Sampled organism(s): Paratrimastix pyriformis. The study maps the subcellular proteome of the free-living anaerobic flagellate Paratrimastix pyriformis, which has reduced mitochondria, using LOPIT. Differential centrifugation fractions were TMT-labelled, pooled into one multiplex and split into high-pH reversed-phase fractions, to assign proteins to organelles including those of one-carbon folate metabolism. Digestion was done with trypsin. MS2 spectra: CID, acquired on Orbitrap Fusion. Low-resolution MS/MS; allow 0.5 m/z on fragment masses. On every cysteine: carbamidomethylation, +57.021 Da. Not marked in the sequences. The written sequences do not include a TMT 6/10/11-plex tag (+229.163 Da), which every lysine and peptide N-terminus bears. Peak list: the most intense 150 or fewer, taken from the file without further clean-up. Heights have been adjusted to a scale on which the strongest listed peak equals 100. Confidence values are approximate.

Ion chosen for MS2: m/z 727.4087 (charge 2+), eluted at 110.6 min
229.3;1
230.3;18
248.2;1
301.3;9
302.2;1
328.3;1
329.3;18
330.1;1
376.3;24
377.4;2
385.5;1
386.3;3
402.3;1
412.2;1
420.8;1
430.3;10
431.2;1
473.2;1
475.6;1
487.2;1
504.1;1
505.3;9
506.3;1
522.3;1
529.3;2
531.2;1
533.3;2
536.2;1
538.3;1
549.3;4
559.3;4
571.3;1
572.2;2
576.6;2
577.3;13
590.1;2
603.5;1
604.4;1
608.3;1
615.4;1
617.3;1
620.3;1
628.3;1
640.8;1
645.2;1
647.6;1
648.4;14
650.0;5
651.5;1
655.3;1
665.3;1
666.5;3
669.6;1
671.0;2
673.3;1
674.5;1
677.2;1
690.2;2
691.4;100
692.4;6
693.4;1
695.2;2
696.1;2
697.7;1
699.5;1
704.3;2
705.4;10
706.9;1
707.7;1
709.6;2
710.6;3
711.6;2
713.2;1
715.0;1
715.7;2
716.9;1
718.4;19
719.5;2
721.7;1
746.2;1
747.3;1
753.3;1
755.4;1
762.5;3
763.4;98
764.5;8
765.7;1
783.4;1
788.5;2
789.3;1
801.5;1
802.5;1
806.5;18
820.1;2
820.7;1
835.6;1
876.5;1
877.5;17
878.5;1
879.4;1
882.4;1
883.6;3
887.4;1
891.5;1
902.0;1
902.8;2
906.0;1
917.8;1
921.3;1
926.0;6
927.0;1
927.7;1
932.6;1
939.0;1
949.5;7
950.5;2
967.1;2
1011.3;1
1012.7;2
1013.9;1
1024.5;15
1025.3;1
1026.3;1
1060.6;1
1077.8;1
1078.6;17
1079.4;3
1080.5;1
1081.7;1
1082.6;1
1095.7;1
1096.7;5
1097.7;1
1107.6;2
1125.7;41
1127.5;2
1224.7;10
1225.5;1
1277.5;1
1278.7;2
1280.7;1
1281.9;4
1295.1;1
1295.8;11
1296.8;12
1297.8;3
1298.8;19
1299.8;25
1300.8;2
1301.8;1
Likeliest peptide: VTFADWEK
Est. probability: 99%
Also possible: nothing close
Modified residues: only the fixed ones
Calculated monoisotopic mass: 1452.8019 Da
Precursor error: +0.7 ppm
Share of listed intensity explained: 63%
Bond coverage: 7 of 7
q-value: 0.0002
Residues whose order the peaks leave open: none
Matched peaks: 691.4: y3, 763.4: b5, 1125.7: y7, 376.3: y1, 718.4: p-H2O^2+, 329.3: b1, 806.5: y4, 877.5: y5, 1078.6: b7, 1024.5: y6, 648.4: b4, 577.3: b3, 430.3: b2, 505.3: y2, 301.3: a1, 764.5: b5 isotope, 949.5: b6, 692.4: y3 isotope, 549.3: a3, 559.3: b3-H2O, 1079.4: b7 isotope, 1107.6: y7-H2O, 377.4: y1 isotope, 950.5: b6 isotope, 878.5: y5 isotope, 431.2: b2 isotope, 506.3: y2 isotope